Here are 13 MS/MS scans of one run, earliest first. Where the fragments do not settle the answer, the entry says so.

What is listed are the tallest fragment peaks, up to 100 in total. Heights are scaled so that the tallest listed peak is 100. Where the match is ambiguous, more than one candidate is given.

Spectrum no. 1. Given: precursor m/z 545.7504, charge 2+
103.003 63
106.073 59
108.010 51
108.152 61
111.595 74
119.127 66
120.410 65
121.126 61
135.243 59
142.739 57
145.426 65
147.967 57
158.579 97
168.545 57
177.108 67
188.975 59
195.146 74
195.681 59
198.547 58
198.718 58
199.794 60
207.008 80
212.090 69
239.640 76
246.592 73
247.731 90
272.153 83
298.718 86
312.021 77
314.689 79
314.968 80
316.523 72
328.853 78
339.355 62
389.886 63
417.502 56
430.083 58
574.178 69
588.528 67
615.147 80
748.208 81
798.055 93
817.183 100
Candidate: no peptide assigned

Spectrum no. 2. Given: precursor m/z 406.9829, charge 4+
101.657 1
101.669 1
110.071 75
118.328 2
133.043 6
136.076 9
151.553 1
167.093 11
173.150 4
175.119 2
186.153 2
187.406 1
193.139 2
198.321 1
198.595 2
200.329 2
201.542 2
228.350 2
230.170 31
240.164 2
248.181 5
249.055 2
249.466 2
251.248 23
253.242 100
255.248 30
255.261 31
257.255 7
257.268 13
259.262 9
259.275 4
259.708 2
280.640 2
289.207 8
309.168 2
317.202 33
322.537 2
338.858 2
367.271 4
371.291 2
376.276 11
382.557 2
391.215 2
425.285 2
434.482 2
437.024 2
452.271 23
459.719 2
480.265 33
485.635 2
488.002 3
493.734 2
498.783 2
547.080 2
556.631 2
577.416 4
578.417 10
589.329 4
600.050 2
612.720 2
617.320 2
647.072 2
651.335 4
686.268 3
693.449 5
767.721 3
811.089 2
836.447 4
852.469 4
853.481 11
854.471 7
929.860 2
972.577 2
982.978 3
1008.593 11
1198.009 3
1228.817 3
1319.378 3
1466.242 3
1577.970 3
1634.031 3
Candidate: [TMT6plex]-SYHC[Carbamidomethyl]DK[TMT6plex]K[TMT6plex] [45%] or anything else [55%]
Peak annotations:
- y1, 376.276
- y2++, 367.271
- y4, 1008.593
- y5+++, 382.557
- b1, 317.202
- b2, 480.265
- b3, 617.320
- b3++, 309.168
- a1, 289.207
- a2, 452.271
- a3, 589.329
- H immonium, 110.071
- C(cam) immonium, 133.043
- Y immonium, 136.076
- tag ion, 230.170

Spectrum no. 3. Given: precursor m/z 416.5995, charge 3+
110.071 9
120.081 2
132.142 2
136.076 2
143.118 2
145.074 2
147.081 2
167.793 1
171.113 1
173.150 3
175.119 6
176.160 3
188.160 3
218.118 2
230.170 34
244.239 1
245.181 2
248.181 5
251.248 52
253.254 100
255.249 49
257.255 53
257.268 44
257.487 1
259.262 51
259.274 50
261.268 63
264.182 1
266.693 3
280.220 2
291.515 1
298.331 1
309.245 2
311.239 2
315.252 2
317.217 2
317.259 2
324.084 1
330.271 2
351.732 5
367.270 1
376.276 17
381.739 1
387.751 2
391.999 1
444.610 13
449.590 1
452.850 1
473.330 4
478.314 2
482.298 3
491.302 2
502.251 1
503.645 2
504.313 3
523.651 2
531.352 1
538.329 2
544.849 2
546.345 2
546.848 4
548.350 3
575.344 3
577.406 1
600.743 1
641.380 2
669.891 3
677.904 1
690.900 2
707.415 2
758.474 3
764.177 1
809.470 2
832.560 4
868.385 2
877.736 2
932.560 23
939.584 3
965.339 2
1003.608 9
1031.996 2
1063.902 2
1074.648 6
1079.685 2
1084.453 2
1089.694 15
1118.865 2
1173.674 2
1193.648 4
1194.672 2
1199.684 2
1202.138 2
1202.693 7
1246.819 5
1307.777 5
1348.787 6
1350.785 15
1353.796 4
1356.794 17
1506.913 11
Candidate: no confident match

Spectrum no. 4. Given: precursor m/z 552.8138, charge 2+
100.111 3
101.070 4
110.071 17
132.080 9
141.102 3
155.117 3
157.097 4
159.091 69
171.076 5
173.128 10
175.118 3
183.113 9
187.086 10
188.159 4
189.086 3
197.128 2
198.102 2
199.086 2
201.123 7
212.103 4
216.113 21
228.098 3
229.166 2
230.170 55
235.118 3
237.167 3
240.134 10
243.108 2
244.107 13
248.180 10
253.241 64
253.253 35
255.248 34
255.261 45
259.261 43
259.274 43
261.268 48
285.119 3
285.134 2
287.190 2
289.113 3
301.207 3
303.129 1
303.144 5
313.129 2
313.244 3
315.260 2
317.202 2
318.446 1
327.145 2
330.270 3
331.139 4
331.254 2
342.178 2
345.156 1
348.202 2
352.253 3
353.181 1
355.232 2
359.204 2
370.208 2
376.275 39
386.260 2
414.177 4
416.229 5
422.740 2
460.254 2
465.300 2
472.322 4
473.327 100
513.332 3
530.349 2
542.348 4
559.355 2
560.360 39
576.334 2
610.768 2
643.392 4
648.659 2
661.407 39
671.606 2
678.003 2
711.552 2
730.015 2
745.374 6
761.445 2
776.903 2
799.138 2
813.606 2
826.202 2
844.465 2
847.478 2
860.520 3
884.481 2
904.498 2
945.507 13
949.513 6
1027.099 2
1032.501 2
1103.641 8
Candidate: unassigned

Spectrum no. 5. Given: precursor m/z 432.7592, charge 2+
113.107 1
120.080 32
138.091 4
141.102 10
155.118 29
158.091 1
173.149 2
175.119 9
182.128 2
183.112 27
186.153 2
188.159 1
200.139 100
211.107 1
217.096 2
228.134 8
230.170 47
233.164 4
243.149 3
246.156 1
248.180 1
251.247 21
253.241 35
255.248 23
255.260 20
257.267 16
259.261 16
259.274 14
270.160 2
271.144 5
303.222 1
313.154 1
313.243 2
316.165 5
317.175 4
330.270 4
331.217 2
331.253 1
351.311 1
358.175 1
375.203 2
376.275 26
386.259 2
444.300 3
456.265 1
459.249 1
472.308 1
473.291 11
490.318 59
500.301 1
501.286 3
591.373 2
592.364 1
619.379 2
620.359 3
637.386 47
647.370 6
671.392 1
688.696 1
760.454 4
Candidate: no peptide assigned

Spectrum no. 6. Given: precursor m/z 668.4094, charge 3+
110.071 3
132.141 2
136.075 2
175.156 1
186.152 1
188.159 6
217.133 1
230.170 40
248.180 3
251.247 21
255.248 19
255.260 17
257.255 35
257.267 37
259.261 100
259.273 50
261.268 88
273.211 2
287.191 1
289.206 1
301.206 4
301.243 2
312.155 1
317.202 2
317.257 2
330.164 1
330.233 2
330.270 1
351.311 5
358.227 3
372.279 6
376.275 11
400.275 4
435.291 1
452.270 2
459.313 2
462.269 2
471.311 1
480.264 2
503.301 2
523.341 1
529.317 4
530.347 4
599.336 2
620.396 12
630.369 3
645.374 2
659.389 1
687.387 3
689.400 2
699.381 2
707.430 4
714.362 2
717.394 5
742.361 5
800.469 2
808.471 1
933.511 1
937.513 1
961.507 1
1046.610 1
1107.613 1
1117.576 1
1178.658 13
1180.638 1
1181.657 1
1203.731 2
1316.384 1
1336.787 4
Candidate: [TMT6plex]-QLSEIVQK[TMT6plex]QDK[TMT6plex] [25%] or anything else [75%]
Peak annotations:
- y1, 376.275
- b1, 358.227
- b2, 471.311
- b4, 687.387
- b5, 800.469
- a1, 330.233
- a3, 530.347
- a4, 659.389
- tag ion, 230.170

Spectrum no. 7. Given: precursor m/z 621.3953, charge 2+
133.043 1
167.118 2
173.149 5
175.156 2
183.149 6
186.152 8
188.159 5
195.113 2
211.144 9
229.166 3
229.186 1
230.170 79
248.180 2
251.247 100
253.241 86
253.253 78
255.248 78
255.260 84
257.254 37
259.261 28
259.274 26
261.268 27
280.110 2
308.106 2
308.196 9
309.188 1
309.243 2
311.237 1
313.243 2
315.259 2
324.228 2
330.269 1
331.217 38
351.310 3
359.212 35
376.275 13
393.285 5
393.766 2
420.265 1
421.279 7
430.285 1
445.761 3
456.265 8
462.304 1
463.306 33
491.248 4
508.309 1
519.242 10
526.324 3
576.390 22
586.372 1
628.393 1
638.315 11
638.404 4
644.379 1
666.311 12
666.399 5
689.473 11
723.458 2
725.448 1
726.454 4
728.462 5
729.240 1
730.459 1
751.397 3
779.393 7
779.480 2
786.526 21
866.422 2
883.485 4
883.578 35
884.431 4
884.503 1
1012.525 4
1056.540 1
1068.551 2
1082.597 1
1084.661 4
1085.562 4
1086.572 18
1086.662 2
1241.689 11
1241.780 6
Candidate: [TMT6plex]-EPPLISK[TMT6plex] [90%]
Formula: C52[13C]8H102N10[15N]2O15; Calculated monoisotopic mass: 1240.7797 Da; Bonds covered: 6 of 6
Peak annotations:
- y1, 376.275
- y2, 463.306
- y3, 576.390
- y4, 689.473
- y5, 786.526
- y5++, 393.766
- y6, 883.578
- b1, 359.212
- b2, 456.265
- b4, 666.399
- b5, 779.480
- a1, 331.217
- a4, 638.404
- prec, 1241.780
- int(PPL), 308.196
- int(PLI), 324.228
- int(PPLI), 421.279
- int(PPLIS), 508.309
- tag ion, 230.170

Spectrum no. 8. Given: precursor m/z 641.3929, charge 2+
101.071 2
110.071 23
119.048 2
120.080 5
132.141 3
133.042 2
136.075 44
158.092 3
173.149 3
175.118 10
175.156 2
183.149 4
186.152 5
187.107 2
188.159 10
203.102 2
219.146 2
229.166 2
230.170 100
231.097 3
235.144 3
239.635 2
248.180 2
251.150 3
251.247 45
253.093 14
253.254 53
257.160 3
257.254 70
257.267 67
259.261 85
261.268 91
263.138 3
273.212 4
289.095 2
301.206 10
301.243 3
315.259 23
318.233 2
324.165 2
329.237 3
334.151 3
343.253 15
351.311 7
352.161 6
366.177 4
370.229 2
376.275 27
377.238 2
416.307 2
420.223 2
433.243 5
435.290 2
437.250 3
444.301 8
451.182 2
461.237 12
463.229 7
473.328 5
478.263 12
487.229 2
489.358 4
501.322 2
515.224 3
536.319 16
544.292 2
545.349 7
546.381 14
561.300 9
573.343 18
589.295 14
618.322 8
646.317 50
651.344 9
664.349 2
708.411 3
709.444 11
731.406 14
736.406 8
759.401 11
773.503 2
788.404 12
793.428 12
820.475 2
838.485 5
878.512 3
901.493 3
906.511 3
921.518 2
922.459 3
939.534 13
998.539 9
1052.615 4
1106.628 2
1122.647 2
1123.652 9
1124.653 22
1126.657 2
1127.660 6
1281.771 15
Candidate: [TMT6plex]-ITEYGIK[TMT6plex] [90%]
Formula: C54[13C]8H102N10[15N]2O16; Calculated monoisotopic mass: 1280.7746 Da; Bonds covered: 6 of 6
Peak annotations:
- y1, 376.275
- y2, 489.358
- y3, 546.381
- y4, 709.444
- y5, 838.485
- y6, 939.534
- b1, 343.253
- b2, 444.301
- b3, 573.343
- b4, 736.406
- b5, 793.428
- b6, 906.511
- y5-H2O, 820.475
- y6-H2O, 921.518
- a1, 315.259
- a2, 416.307
- a3, 545.349
- a4, 708.411
- a6, 878.512
- prec, 1281.771
- Y immonium, 136.075
- tag ion, 230.170
Likely also present: [TMT6plex]-AC[Carbamidomethyl]QGIYPLHDVYVR (3+, m/z 640.67): y1 175.118, y3 437.250, b2 461.237, y4 536.319, b3 589.295, b4 646.317, y5 651.344, b5 759.401, y6 788.404, b6 922.459, y8 998.539

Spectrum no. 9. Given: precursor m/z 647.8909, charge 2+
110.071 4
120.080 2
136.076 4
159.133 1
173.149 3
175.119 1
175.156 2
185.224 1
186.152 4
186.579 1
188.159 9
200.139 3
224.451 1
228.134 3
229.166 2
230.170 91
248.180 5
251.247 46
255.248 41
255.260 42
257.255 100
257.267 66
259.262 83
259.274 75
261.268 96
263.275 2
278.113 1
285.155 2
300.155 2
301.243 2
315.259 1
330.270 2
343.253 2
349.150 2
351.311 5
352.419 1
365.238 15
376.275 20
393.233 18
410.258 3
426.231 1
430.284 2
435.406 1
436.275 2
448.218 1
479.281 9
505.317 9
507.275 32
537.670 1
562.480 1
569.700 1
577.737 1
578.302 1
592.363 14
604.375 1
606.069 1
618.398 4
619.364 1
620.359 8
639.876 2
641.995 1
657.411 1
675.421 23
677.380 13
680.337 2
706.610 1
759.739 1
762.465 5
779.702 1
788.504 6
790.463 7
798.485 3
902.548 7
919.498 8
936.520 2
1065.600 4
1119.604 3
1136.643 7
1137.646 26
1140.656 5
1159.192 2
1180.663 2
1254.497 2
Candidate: [TMT6plex]-YNIGLEK[TMT6plex] [90%]
Formula: C54[13C]8H101N11[15N]2O16; Calculated monoisotopic mass: 1293.7698 Da; Bonds covered: 6 of 6
Peak annotations:
- y1, 376.275
- y2, 505.317
- y3, 618.398
- y4, 675.421
- y5, 788.504
- y6, 902.548
- b1, 393.233
- b2, 507.275
- b3, 620.359
- b4, 677.380
- b5, 790.463
- b6, 919.498
- y4-H2O, 657.411
- a1, 365.238
- a2, 479.281
- a3, 592.363
- a5, 762.465
- int(NIG), 285.155
- int(GLE), 300.155
- Y immonium, 136.076
- tag ion, 230.170

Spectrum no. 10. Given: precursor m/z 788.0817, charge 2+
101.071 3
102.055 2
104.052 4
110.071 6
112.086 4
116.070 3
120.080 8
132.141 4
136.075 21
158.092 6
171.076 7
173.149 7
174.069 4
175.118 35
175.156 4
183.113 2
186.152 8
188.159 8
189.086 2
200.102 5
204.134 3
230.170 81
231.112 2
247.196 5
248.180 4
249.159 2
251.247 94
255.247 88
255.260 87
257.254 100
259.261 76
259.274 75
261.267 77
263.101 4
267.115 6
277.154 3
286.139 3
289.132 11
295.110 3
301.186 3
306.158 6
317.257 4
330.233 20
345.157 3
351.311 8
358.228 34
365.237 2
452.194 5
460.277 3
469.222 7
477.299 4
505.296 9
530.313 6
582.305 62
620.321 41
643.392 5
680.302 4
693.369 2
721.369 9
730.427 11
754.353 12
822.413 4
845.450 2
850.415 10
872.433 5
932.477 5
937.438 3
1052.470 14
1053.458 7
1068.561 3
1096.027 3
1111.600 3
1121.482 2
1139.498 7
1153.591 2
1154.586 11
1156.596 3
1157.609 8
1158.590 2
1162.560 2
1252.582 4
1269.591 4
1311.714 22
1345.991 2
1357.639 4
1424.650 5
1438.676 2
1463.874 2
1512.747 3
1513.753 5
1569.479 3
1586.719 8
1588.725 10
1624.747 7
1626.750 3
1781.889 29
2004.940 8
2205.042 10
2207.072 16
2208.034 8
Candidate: unidentified
Several fragments fit a peptide of similar m/z: [TMT6plex]-QFDTESDSLK[TMT6plex]GDLYMR (3+, m/z 788.40): y1 175.118, y2 306.158, y3 469.222, b2 505.296, y4 582.305, b3 620.321, b4 721.369, y6 754.353, b5 850.415, b7 1052.470, b9 1252.582, b12 1781.889

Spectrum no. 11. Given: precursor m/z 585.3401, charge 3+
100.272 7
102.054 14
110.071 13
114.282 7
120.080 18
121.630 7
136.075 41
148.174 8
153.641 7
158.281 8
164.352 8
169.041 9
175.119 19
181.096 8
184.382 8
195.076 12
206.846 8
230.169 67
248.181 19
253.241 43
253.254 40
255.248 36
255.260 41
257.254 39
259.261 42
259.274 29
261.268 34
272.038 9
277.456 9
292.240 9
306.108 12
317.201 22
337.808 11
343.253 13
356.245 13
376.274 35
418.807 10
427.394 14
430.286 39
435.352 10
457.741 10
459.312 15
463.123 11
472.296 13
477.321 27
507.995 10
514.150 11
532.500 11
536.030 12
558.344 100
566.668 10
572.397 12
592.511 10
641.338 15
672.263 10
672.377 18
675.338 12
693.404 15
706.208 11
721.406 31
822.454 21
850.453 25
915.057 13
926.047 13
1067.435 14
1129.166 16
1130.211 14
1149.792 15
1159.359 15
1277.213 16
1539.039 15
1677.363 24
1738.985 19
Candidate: [TMT6plex]-SLQYEINSLTK[TMT6plex] [90%]
Formula: C73[13C]8H134N16[15N]2O24; Calculated monoisotopic mass: 1753.0027 Da; Bonds covered: 7 of 10
Peak annotations:
- y1, 376.274
- y2, 477.321
- b1, 317.201
- b2, 430.286
- b3, 558.344
- b4, 721.406
- b5, 850.453
- y2-H2O, 459.312
- y3-H2O, 572.397
- a5, 822.454
- E immonium, 102.054
- Y immonium, 136.075
- tag ion, 230.169

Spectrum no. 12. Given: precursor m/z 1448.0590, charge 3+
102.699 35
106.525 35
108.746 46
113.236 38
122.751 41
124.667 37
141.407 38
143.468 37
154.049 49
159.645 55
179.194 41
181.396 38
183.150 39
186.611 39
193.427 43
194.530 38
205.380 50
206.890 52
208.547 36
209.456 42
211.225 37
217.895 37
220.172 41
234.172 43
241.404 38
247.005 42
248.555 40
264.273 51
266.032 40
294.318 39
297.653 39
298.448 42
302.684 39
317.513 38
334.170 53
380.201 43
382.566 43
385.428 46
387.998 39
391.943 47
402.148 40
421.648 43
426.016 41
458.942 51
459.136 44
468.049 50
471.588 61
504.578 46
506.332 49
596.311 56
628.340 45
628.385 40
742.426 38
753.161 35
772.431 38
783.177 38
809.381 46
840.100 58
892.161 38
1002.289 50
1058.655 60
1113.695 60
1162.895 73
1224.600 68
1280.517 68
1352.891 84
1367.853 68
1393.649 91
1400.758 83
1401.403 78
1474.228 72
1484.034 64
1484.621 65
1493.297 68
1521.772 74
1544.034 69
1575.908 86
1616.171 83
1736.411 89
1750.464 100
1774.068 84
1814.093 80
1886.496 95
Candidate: unknown

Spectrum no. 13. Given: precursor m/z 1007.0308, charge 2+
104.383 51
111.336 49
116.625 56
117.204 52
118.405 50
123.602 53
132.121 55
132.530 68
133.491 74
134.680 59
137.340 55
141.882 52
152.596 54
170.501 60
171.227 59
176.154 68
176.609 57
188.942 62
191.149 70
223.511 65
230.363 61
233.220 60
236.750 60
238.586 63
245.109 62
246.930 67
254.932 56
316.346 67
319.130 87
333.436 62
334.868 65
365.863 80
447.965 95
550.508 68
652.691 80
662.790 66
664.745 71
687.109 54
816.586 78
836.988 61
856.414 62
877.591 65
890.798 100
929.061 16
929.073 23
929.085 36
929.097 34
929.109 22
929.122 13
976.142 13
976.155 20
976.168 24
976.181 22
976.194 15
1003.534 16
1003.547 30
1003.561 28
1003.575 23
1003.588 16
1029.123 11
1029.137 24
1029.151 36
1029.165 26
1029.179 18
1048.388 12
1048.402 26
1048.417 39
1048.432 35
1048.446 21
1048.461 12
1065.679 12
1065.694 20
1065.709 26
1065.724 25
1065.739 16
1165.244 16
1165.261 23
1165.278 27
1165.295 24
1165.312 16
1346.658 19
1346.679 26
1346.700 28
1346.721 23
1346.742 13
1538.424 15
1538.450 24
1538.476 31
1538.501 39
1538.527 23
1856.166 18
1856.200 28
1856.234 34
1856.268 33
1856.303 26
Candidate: no confident match

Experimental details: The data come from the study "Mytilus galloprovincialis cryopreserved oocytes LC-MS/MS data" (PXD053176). Organism(s): Mytilus galloprovincialis. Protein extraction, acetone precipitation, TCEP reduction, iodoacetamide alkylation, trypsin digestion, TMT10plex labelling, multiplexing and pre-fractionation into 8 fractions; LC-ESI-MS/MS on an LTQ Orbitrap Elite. Conditions of this sample: material: oocytes; multiplexed conditions: seawater control, DMSO 1.5 M, ethylene glycol 1.5 M, each cryoprotectant with flash freezing or monitored slow freezing; fraction: 5. The protease used was trypsin. Measured on LTQ Orbitrap Elite.